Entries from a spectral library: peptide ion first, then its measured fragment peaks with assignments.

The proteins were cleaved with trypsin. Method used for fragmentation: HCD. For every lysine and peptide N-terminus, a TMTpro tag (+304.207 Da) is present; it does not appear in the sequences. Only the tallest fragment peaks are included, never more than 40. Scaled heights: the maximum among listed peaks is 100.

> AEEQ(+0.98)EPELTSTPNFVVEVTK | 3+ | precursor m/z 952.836
[178.266,6]
[199.106,6] [int(TP)]
[212.101,26] [int(PN)]
[227.101,23] [int(EP)]
[230.168,7]
[305.212,8] [intact tag]
[331.174,5]
[340.184,9] [int(PEL)]
[359.169,33] [int(PNF)]
[376.250,9] [b1+]
[413.216,6]
[423.221,6]
[430.242,9]
[441.231,6] [int(PELT)]
[451.317,46] [y1+]
[458.237,15] [int(PNFV)]
[505.290,7] [b2+]
[552.364,69] [y2+]
[557.305,6] [int(PNFVV)]
[559.758,6]
[634.333,9] [b3+]
[651.432,26] [y3+]
[666.824,6]
[763.375,20] [b4+]
[780.474,33] [y4+]
[864.420,6] [a5+]
[879.542,34] [y5+]
[892.416,100] [b5+]
[940.445,7]
[978.608,15] [y6+]
[1118.509,41] [b7+]
[1125.677,5] [y7+]
[1231.591,18] [b8+]
[1314.631,5] [b9-H2O+]
[1332.639,11] [b9+]
[1336.770,17] [y9+]
[1401.658,5] [b10-H2O+]
[1502.710,10] [b11-H2O+]
[1503.711,10] [b11-H2O+ 13C]
[1520.719,11] [b11+]
Reliability: 0.99